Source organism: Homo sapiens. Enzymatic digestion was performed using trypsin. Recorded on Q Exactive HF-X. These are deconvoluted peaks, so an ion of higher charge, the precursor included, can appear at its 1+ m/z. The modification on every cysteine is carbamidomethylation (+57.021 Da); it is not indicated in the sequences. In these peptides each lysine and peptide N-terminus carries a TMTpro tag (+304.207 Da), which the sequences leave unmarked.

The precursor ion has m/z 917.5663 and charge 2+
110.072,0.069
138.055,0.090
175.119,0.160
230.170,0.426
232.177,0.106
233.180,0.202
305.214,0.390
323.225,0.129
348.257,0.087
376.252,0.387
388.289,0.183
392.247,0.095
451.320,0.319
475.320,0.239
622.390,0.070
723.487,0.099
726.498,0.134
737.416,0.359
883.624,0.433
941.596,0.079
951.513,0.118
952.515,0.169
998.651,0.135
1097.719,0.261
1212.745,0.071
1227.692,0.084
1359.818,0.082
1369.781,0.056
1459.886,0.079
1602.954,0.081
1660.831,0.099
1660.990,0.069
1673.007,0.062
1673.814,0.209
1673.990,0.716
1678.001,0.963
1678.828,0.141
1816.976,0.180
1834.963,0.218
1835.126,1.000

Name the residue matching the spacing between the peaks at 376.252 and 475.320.
The spacing comes out at 99.068. That corresponds to valine (V), residue mass 99.068.

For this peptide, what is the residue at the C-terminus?
Lysine, written K.

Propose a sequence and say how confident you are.
* AVFDVDKK - secure, 99%

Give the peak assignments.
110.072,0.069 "?"
138.055,0.090 "?"
175.119,0.160 "?"
230.170,0.426 "?"
232.177,0.106 "?"
233.180,0.202 "?"
305.214,0.390 "tag ion"
323.225,0.129 "?"
348.257,0.087 "a1"
376.252,0.387 "b1"
388.289,0.183 "?"
392.247,0.095 "?"
451.320,0.319 "y1"
475.320,0.239 "b2"
622.390,0.070 "b3"
723.487,0.099 "?"
726.498,0.134 "?"
737.416,0.359 "b4"
883.624,0.433 "y2"
941.596,0.079 "?"
951.513,0.118 "b6"
952.515,0.169 "?"
998.651,0.135 "y3"
1097.719,0.261 "y4"
1212.745,0.071 "y5"
1227.692,0.084 "?"
1359.818,0.082 "y6"
1369.781,0.056 "?"
1459.886,0.079 "?"
1602.954,0.081 "?"
1660.831,0.099 "?"
1660.990,0.069 "?"
1673.007,0.062 "?"
1673.814,0.209 "?"
1673.990,0.716 "?"
1678.001,0.963 "?"
1678.828,0.141 "?"
1816.976,0.180 "?"
1834.963,0.218 "?"
1835.126,1.000 "?"

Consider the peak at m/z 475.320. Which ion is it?
m/z 475.320 represents b2, namely the first 2 residues (AV), charge 1+.

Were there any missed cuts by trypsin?
Missed cleavages: 1; C-terminal to K7.

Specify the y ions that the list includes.
y1, y2, y3, y4, y5 and y6.

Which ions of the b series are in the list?
b1, b2, b3, b4 and b6.